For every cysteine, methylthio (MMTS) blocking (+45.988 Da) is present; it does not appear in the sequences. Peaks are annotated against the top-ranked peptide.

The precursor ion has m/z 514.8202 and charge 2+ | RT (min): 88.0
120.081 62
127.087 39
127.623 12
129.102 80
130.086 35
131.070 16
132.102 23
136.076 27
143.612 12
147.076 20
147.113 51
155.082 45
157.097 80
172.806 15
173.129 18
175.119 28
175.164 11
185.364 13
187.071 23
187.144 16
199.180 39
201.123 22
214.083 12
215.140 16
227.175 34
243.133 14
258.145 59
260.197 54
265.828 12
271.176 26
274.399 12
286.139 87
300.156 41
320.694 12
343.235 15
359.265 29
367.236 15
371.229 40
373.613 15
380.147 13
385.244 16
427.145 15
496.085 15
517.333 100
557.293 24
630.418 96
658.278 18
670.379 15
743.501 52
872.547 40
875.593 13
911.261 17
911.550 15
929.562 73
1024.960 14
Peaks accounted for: {"147.113": "y1+", "260.197": "y2+", "359.265": "y3+", "517.333": "y5+", "630.418": "y6+", "743.501": "y7+", "872.547": "y8+", "929.562": "y9+", "157.097": "b2+", "286.139": "b3+", "670.379": "b7+", "130.086": "y1-NH3+", "911.550": "y9-H2O+", "129.102": "a2+", "258.145": "a3+", "173.129": "int IS-CO", "187.071": "int GE", "199.180": "int LI-CO", "201.123": "int IS", "215.140": "int EL-CO", "227.175": "int LI", "243.133": "int EL", "300.156": "int GEL", "371.229": "int ISAV", "385.244": "int LISA"}
Rank 1: VGELISAVLK
Match confidence: 0.99
Next best: -
Modifications: none
Molecular formula: C47H85N11O14
Monoisotopic mass: 1027.6277 Da
Error: -1.8 ppm
Matched intensity: 66%
Precursor neutral mass: 1027.626 Da
Order taken from the database: S6-A7

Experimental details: The sample comes from Marchantia polymorpha. The sample was digested using trypsin. Fragmentation by HCD; spectra measured on Orbitrap Exploris 480.